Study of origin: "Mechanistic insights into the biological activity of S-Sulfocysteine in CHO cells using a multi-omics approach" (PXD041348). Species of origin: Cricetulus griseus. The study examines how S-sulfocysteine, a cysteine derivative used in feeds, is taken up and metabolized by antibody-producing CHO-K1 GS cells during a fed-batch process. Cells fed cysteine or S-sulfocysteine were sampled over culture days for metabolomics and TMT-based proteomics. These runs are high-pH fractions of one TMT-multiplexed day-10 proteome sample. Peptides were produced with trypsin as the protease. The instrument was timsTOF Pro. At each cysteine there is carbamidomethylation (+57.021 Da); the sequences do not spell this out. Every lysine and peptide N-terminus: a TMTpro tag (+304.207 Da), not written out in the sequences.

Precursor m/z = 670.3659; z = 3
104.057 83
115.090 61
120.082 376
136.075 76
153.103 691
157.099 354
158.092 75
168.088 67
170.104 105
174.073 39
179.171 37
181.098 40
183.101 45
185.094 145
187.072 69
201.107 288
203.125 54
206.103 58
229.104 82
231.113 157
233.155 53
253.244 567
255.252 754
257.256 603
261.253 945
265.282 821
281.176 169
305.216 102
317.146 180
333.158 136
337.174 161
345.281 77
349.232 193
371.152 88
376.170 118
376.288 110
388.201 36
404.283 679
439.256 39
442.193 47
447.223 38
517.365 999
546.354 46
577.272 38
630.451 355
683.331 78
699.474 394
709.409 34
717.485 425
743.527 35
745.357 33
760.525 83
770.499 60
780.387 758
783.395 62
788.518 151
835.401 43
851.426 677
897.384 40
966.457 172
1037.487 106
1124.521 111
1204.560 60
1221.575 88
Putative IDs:
1. VIISAPSADAPMFVMGV 70%
2. VILSAPSADAPMFVMGV 25%
Measured neutral mass: 2008.076 Da
Ion assignments (top candidate): Imm-F = 120.082, y2-18 = 157.099, int. PS = 185.094, int. AD = 187.072, int. PM-28 = 201.107, int. PM = 229.104, tag ion = 305.216, int. PMF = 376.170, a1 = 376.288, b1 = 404.283, int. PSADA = 442.193, b2 = 517.365, b3 = 630.451, y6 = 683.331, b4-18 = 699.474, b4 = 717.485, b5-18 = 770.499, y7 = 780.387, b5 = 788.518, y8 = 851.426, y9 = 966.457, y10 = 1037.487, y11 = 1124.521, y12 = 1221.575